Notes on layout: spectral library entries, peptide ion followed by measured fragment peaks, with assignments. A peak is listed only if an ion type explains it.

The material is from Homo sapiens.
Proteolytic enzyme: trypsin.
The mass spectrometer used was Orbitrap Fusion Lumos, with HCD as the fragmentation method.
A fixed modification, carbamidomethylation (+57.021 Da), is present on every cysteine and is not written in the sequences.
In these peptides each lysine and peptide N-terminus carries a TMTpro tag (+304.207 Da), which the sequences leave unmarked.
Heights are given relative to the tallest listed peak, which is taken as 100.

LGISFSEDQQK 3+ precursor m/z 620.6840
120.081	43	imm. F
189.087	5	int SE-CO
199.071	7	int SE-H2O
207.113	11	int SF-CO
217.082	12	int SE
217.097	7	int SF-H2O
226.163	2	y1²⁺
235.107	6	int SF
244.093	10	int DQ
257.124	2	int QQ
281.679	9	y2-NH3²⁺
290.193	2	y2²⁺
304.129	11	int SFS-H2O
305.214	13	cleaved tag
314.098	2	int SED-H2O
322.140	3	int SFS
332.109	10	int SED
390.303	6	a1
403.222	4	y4-NH3²⁺
418.298	30	b1
451.320	100	y1
460.167	2	int SEDQ
475.320	33	b2
479.177	3	int FSED
560.409	14	a3
561.368	4	y2-H2O
562.352	24	y2-NH3
579.378	43	y2
588.404	59	b3
647.441	3	a4
657.426	36	b4-H2O
675.436	68	b4
689.423	2	y3-H2O
690.411	22	y3-NH3
707.437	11	y3
794.510	8	a5
804.494	15	b5-H2O
805.438	5	y4-NH3
822.461	9	y4
822.505	21	b5
881.542	4	a6
891.526	14	b6-H2O
909.536	19	b6
951.506	3	y5
1010.583	2	a7
1020.566	4	b7-H2O
1038.576	11	b7
1153.605	13	b8
1281.660	3	b9
Probability correct: 99%

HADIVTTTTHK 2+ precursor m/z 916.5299
110.071	4	imm. H
305.214	25	cleaved tag
414.279	30	a1
442.274	68	b1
451.320	64	y1
485.316	5	a2
513.311	30	b2
570.368	3	y2-H2O
588.379	56	y2
628.338	100	b3
689.427	36	y3
713.427	9	a4
741.422	58	b4
790.475	29	y4
812.495	6	a5
840.490	59	b5
873.513	3	y5-H2O
891.523	38	y5
907.525	43	precursor-H2O²⁺
923.528	12	b6-H2O
941.538	19	b6
974.559	6	y6-H2O
992.570	70	y6
1024.574	12	b7-H2O
1042.586	11	b7
1073.626	3	y7-H2O
1091.638	47	y7
1125.621	13	b8-H2O
1143.634	10	b8
1186.712	5	y8-H2O
1204.722	56	y8
1226.669	18	b9-H2O
1244.680	13	b9
1301.740	4	y9-H2O
1302.730	4	y9-NH3
1319.749	37	y9
1353.746	10	a10
1363.729	8	b10-H2O
1372.771	4	y10-H2O
1381.740	19	b10
1390.787	63	y10
Probability correct: 99%

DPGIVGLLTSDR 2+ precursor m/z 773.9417
175.119	11	y1
305.214	2	cleaved tag
367.234	1	int PGIV
420.242	35	b1
461.199	2	y4-NH3
478.226	1	y4
537.340	2	int PGIVGL
574.316	2	b3
591.309	2	y5
659.405	2	a4
687.400	4	b4
761.415	3	y7
764.936	2	precursor-H2O²⁺
786.468	3	b5
843.489	4	b6
860.483	4	y8
956.574	4	b7
1030.587	1	y10
1069.657	1	b8
1109.629	3	y11-H2O
1127.640	100	y11
1372.755	3	b11
Probability correct: 99%

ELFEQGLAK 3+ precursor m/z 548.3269
120.081	32	imm. F
143.118	8	int GL-CO
158.092	1	int QG-CO
171.112	2	int GL
186.087	6	int QG
240.097	12	int EQ-H2O
249.123	1	int FE-CO
258.108	4	int EQ
261.682	1	y2²⁺
277.118	7	int FE
297.119	4	int EQG-H2O
299.171	2	int QGL
305.214	8	cleaved tag
315.129	2	int EQG
387.166	1	int FEQ-H2O
390.202	1	int LFE
405.177	1	int FEQ
406.262	2	a1
434.257	26	b1
451.320	66	y1
504.347	2	y2-H2O
519.346	4	a2
522.357	100	y2
529.330	3	b2-H2O
635.442	11	y3
666.415	8	a3
676.399	3	b3-H2O
692.463	29	y4
694.409	64	b3
795.458	8	a4
803.496	3	y5-NH3
805.442	1	b4-H2O
820.522	2	y5
823.452	39	b4
923.517	2	a5
951.511	11	b5
980.536	1	a6
990.521	2	b6-H2O
991.508	4	b6-NH3
1008.532	40	b6
Probability correct: 99%